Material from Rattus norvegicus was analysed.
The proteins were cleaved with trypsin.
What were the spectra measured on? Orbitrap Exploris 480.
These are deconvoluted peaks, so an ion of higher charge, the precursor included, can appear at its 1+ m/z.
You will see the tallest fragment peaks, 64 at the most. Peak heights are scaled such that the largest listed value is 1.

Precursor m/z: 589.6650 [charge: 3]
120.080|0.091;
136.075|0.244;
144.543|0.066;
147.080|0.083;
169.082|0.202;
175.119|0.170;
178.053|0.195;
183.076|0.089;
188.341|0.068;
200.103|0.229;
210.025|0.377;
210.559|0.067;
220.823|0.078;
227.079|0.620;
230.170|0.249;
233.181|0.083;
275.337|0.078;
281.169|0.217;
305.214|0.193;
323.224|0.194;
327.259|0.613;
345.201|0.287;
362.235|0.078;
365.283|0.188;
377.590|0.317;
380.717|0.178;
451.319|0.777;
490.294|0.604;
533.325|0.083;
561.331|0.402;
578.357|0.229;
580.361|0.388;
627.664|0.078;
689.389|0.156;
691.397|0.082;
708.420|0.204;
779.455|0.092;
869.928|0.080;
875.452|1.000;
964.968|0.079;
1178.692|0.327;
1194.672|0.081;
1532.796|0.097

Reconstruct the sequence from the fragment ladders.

Neutral precursor mass: 1765.973 Da, from m/z 589.6650 at charge 3+.

Stepping through the y ions from the C-terminus, beginning from water plus a proton (19.018):
y1 451.319: +432.301 = K(+304.21)
y2 580.361: +129.042 = E
y3 708.420: +128.059 = Q
y4 779.455: +71.035 = A
From the last y ion to the whole peptide (MH+): 987.53 = an unresolved gap

Here is the b series, read from the N-terminus and starting from a proton (1.007):
b1 362.235: +361.228 = G with the terminal +304.21
b2 490.294: +128.059 = Q
b3 561.331: +71.037 = A
b4 689.389: +128.058 = Q
b? 875.452: +186.063 = maybe W, or A + D, or E + G; order not shown

Given the precursor mass, the b ion at 875.452 and the y ion at 779.455 break bonds that are 113.08 apart: L/I

So far the sequence reads (+304.21)-GQAQ<186.063>LAQEK(+304.21), with masses in place of the unread parts. Any L could be I.

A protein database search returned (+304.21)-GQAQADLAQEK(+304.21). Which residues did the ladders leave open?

- AD: calculated 186.064, observed 186.063
The peptide's calculated mass is 1765.982 Da.

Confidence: highly likely, 90%
Marked peaks:
| m/z | ion |
|---|---|
| 451.319 | y1 |
| 580.361 | y2 |
| 708.420 | y3 |
| 779.455 | y4 |
| 362.235 | b1 |
| 490.294 | b2 |
| 561.331 | b3 |
| 689.389 | b4 |
| 875.452 | b6 |
| 691.397 | y3-NH3 |
| 305.214 | tag ion |